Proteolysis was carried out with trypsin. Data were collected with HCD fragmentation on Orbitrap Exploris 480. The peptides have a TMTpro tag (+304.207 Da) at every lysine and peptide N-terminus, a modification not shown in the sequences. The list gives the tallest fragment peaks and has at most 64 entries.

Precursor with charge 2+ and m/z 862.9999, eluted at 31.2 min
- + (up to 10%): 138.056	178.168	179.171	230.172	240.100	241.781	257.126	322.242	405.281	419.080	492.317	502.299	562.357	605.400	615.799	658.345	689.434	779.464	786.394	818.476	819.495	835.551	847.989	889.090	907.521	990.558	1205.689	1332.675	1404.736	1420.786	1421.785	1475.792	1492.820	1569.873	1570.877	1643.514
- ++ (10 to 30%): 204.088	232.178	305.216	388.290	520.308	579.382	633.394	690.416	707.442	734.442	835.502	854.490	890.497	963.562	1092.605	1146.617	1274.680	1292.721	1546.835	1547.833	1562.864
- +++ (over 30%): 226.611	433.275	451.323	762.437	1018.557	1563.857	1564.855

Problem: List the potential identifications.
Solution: QSLEQQQQK
Estimated confidence: very high, 99%
Other contenders: n/a

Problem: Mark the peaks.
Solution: 257.126: internal-QQ, 305.216: tag ion, 405.281: a1, 433.275: b1, 451.323: y1, 492.317: a2, 502.299: b2-H2O, 520.308: b2, 562.357: y2-NH3, 579.382: y2, 605.400: a3, 633.394: b3, 689.434: y3-H2O, 690.416: y3-NH3, 707.442: y3, 734.442: a4, 762.437: b4, 818.476: y4-NH3, 835.502: y4, 854.490: prec-NH3²⁺, 890.497: b5, 963.562: y5, 990.558: a6, 1018.557: b6, 1092.605: y6, 1146.617: b7, 1205.689: y7, 1274.680: b8, 1292.721: y8

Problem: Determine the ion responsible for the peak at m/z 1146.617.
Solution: The peak at m/z 1146.617 comes from b7, that is, the first 7 residues (QSLEQQQ), charge 1+.

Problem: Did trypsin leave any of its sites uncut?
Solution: None were missed.

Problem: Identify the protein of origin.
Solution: WD repeat-containing protein 46 (Wdr46, Q9Z0H1), residues 582 to 590.